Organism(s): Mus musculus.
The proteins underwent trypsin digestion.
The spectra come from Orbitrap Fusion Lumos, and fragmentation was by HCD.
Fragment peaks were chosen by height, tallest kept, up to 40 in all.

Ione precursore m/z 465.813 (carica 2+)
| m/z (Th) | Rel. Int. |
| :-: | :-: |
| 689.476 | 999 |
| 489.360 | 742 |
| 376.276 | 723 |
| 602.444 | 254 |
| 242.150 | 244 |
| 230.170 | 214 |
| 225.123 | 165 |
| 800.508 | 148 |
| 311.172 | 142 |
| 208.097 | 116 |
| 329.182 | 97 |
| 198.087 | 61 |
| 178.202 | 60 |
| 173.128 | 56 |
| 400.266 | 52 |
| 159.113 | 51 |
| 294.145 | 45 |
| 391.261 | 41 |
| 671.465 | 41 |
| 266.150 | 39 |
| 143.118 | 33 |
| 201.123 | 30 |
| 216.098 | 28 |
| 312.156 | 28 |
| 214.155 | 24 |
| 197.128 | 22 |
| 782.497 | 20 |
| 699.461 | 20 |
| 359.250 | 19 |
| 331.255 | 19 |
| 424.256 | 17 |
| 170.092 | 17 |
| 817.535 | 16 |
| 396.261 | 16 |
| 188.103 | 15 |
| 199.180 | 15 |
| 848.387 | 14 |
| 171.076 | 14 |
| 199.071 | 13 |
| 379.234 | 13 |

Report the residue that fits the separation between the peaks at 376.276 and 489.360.
For a gap of 113.084, the match is leucine or isoleucine (L/I), with residue mass 113.084.

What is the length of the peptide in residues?
7 amino acid residues.

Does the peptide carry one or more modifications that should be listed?
Reportable modification: yes; a TMT 6/10/11-plex tag on K7.

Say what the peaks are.
173.128 is SL-CO internal; 188.103 is a3; 198.087 is b3-H2O; 201.123 is SL internal; 216.098 is b3; 230.170 is tag ion; 311.172 is b4-H2O; 329.182 is b4; 359.250 is y1-NH3; 376.276 is y1; 424.256 is b5-H2O; 489.360 is y2; 602.444 is y3

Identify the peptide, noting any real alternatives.
AGSLILK(+229.16)
P(correct): 0.95

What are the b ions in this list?
b3 and b4.